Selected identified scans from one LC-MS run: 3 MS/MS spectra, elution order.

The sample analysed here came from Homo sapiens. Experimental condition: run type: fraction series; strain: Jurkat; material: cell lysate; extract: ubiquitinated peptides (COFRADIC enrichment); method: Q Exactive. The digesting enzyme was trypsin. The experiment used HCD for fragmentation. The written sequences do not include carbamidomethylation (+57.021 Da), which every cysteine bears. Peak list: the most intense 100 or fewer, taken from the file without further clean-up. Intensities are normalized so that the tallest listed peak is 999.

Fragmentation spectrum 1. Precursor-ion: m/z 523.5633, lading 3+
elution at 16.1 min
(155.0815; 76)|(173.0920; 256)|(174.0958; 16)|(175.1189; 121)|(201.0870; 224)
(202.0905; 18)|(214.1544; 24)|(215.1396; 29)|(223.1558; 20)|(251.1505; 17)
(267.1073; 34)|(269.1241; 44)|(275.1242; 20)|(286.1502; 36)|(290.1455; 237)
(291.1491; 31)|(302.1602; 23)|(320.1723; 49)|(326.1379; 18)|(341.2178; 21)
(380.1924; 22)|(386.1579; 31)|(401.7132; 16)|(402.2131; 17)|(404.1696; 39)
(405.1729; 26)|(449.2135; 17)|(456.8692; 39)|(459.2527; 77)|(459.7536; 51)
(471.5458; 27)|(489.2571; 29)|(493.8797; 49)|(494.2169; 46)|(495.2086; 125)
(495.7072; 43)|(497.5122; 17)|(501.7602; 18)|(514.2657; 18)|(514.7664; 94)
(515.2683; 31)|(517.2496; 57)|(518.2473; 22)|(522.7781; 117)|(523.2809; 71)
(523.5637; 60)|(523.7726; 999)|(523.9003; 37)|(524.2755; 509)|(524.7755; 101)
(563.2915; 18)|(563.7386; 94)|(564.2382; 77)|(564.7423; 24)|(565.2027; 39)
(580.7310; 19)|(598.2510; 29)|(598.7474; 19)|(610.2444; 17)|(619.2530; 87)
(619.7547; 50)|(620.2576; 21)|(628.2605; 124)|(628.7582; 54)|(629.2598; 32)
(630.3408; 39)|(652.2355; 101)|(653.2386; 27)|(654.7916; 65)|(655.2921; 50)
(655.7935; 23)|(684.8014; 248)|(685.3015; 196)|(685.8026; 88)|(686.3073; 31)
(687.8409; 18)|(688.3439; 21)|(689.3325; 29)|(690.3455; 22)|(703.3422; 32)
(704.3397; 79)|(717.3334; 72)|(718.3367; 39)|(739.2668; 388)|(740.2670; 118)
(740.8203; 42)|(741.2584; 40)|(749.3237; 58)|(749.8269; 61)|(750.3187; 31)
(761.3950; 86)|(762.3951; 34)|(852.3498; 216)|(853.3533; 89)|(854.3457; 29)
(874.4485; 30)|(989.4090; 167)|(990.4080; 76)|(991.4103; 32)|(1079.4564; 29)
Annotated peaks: y1 +R at 175.1189, y2 +D at 290.1455, y4 +CD at 565.2027, y5 +S at 652.2355, y6 +S at 739.2668, y7 +I at 852.3498, y8 +H at 989.4090, y8^2 at 495.2086, y9^2 +H at 563.7386, y10^3 +S at 405.1729, b6 at 717.3334, y10-18^2 at 598.2510, y11-18^2 at 654.7916, a6 at 689.3325, precursor^3 at 523.5637, y2+i at 291.1491, y8^2+i at 495.7072, precursor^3+i at 523.9003, y9^2+i at 564.2382, y9^2+2i at 564.7423, y10-18^2+i at 598.7474, y5+i at 653.2386, y11-18^2+i at 655.2921, y11-18^2+2i at 655.7935, b6+i at 718.3367, y6+i at 740.2670, y7+i at 853.3533, y8+i at 990.4080, y8+2i at 991.4103
Candidates, best first:
1. [Acetyl]-AEISHHISSCDDR, secure

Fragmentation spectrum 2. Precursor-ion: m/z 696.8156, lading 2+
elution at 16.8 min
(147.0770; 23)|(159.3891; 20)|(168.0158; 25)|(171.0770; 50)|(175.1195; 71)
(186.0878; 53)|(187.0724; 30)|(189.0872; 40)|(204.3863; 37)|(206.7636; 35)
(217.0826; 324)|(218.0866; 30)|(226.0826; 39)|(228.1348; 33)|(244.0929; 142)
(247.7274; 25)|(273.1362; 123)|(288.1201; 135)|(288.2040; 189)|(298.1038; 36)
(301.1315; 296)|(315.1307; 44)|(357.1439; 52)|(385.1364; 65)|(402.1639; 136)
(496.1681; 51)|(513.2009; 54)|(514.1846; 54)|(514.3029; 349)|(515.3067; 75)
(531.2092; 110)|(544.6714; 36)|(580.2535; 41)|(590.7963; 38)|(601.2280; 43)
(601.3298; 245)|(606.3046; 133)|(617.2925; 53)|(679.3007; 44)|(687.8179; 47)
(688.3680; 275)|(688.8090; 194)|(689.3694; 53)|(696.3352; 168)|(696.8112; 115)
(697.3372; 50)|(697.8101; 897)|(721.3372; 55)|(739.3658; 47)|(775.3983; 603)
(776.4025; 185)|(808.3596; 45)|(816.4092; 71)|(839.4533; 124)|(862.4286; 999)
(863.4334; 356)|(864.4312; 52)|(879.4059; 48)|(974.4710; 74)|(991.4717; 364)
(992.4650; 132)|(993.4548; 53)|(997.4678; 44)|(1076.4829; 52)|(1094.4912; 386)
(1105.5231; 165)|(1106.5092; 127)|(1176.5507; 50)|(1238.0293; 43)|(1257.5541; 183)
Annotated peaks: y1 +R at 175.1195, y2 +I at 288.2040, y4 +PE at 514.3029, y5 +S at 601.3298, y6 +S at 688.3680, y7 +S at 775.3983, y8 +S at 862.4286, y9 +E at 991.4717, y10 +N at 1105.5231, y11 +A at 1176.5507, b2 +TD at 217.0826, b3 +A at 288.1201, b4 +N at 402.1639, b5 +E at 531.2092, b4-17 at 385.1364, b5-18 at 513.2009, b5-17 at 514.1846, a2 at 189.0872, precursor-18^2 at 687.8179, AN internal at 186.0878, DA internal at 187.0724, NE-18 internal at 226.0826, NE internal at 244.0929, ANE internal at 315.1307, b2+i at 218.0866, y4+i at 515.3067, y6+i at 689.3694, y7+i at 776.4025, y8+i at 863.4334, y8+2i at 864.4312
Candidates, best first:
1. TDANESSSSPEIR, secure
Likely interfering peptide: HYTNASDGLCTR, 2+, precursor 697.81. Ions: b2 at 301.1315, y5 at 606.3046, y6 at 721.3372, y7 at 808.3596, y8 at 879.4059, y10 at 1094.4912, y11 at 1257.5541

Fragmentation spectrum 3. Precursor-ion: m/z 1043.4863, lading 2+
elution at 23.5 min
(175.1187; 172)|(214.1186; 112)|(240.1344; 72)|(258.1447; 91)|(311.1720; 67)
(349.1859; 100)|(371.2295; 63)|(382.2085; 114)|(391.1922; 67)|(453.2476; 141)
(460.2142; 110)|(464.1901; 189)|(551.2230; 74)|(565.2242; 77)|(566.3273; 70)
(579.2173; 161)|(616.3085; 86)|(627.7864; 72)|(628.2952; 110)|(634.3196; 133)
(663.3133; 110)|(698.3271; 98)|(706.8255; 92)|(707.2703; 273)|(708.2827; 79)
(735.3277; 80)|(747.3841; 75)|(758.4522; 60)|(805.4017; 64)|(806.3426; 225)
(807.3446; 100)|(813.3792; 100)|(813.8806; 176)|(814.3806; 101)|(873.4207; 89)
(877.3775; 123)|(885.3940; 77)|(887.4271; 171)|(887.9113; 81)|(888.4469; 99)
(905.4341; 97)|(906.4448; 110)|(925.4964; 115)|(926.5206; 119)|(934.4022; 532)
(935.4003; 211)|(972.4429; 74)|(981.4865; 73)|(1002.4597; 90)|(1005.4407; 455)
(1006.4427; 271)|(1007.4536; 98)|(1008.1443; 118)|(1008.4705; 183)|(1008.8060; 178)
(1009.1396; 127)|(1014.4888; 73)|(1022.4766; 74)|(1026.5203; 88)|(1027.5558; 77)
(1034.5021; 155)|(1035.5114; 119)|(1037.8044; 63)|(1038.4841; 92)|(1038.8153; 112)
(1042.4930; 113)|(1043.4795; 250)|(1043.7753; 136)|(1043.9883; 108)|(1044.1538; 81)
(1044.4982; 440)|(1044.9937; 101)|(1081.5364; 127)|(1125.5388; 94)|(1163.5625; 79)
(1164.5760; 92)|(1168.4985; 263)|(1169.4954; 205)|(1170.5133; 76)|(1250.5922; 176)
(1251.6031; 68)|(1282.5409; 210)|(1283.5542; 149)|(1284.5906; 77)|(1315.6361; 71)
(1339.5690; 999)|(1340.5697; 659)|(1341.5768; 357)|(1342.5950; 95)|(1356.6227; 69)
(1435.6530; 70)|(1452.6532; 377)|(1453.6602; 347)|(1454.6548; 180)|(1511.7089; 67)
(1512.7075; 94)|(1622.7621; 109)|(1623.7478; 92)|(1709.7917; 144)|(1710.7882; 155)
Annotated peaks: y1 +R at 175.1187, y3 +CE at 464.1901, y4 +D at 579.2173, y5 +Q at 707.2703, y6 +V at 806.3426, y7 +A at 877.3775, y8 +G at 934.4022, y9 +A at 1005.4407, y10 +Y at 1168.4985, y11 +N at 1282.5409, y12 +G at 1339.5690, y13 +L at 1452.6532, y15 +SK[Acetyl] at 1709.7917, y17^2 +AY at 972.4429, b3 +AAA at 214.1186, b6 +YSK[Acetyl] at 634.3196, b10 at 1081.5364, b16 at 1622.7621, b6-18 at 616.3085, precursor^2 at 1043.4795, SK[Acetyl]-18 internal at 240.1344, SK[Acetyl] internal at 258.1447, SK[Acetyl]L internal at 371.2295, y6+i at 807.3446, y8+i at 935.4003, y9+i at 1006.4427, y9+2i at 1007.4536, precursor^2+i at 1043.9883, y10+i at 1169.4954, y11+i at 1283.5542, y12+i at 1340.5697, y12+2i at 1341.5768, y13+i at 1453.6602, y13+2i at 1454.6548, y15+i at 1710.7882
Candidates, best first:
1. AAAYSK[Acetyl]LGNYAGAVQDCER, secure